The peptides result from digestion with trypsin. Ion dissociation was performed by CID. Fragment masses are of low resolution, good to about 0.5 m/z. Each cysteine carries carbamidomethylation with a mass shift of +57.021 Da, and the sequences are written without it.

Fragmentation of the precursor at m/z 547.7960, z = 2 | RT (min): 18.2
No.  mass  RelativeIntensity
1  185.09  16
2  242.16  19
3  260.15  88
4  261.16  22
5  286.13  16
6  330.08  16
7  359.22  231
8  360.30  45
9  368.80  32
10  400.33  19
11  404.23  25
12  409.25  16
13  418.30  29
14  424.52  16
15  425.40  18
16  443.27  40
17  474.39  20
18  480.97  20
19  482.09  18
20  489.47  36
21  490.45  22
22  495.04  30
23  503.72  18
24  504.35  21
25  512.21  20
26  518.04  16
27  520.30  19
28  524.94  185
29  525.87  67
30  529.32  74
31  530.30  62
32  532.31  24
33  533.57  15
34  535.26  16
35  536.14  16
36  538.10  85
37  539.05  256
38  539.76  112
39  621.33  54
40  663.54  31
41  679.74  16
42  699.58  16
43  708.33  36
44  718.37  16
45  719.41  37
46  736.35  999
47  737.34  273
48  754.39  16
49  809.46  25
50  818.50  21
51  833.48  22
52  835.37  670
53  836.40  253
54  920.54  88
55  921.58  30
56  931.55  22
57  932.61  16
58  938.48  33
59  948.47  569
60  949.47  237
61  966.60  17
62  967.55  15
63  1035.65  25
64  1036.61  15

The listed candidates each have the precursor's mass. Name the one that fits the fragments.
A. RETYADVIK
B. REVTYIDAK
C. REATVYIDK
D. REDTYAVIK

Pick A, RETYADVIK. Matching b and y ions: 13 for A, 5 for B, 8 for C and 11 for D.

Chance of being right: 0.99
Interpreted peaks: 260.15: y2+; 809.46: y7+; 938.48: y8+; 621.33: b5+; 736.35: b6+; 835.37: b7+; 948.47: b8+; 532.31: b4-H2O+; 719.41: b6-NH3+; 818.50: b7-NH3+; 931.55: b8-NH3+; 359.22: y3+ or a3+; 920.54: y8-H2O+ or a8+; 539.05: p-H2O++; 539.76: p-NH3++; 737.34: b6+ iso1; 836.40: b7+ iso1; 932.61: b8-NH3+ iso1; 949.47: b8+ iso1